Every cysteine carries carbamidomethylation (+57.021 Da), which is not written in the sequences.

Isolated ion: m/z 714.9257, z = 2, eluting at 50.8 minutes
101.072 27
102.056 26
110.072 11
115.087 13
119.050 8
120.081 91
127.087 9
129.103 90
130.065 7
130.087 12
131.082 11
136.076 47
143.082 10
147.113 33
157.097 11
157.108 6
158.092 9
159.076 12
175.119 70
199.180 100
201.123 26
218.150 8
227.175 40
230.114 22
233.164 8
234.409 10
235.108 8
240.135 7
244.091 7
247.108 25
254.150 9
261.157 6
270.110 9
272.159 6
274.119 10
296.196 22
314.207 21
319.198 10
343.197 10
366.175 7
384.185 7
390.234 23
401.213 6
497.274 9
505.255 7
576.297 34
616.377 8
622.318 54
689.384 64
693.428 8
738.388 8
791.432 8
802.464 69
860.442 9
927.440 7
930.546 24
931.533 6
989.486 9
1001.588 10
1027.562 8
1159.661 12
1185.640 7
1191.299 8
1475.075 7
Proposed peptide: (carb)-LLSAAKILADATAK, strong; alternatively LLSAAK(carb)ILADATAK, very weak
The peaks do not settle the modification site.
Modifications: carbamylation on the N-terminus
Chemical formula: C63H113N17O20
Calculated monoisotopic mass: 1427.8348 Da
Matched intensity: 37%
Protein's organism: Homo sapiens
Measured neutral mass: 1427.837 Da
Stretches of unproven order: S3-A4
Identified fragments (first sequence): 147.113 y1 | 218.150 y2 | 319.198 y3 | 390.234 y4 | 505.255 y5 | 576.297 y6 | 689.384 y7 | 802.464 y8 | 930.546 y9 | 1001.588 y10 | 1159.661 y12 | 157.097 b1 | 130.087 y1-NH3 | 201.123 y2-NH3 | 129.103 a1 | 230.114 SAA internal | 254.150 LSA-H2O internal | 272.159 LSA internal | 343.197 LSAA internal

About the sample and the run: The biological material was derived from Homo sapiens. Conditions of this sample: material: lung tissue; clinical group: lung squamous cell carcinoma tumor; method: label-free LC-MS/MS, Q Exactive, basic reversed-phase fractionation; fraction: bRPLC fraction 01. Protease used: trypsin. Precursor fragmentation: HCD.